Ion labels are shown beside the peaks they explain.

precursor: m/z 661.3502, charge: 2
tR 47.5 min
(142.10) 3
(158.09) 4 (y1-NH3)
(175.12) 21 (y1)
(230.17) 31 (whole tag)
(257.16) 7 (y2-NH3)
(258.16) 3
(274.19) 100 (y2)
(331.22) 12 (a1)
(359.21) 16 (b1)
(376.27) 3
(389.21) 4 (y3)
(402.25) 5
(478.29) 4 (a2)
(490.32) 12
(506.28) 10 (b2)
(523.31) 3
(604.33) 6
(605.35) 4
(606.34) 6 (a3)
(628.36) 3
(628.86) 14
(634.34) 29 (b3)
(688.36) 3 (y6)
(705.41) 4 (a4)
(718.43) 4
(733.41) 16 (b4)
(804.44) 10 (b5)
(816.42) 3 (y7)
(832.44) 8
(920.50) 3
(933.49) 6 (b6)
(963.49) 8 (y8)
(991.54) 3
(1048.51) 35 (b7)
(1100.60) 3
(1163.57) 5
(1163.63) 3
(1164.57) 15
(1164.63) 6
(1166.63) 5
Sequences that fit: {"(tmt)-EFQVAEDVR": "99%"}
Molecular formula: C55[13C]4H93N14[15N]O19
Calculated monoisotopic mass: 1320.6877 Da
Cleavages seen: 8 of 8
Taxon: Drosophila melanogaster
Residues the ladder does not order: none

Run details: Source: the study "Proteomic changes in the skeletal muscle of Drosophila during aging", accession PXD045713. The sample was sourced from Drosophila melanogaster. Cleaved with trypsin. Acquisition details: instrument Orbitrap Fusion, fragmentation HCD.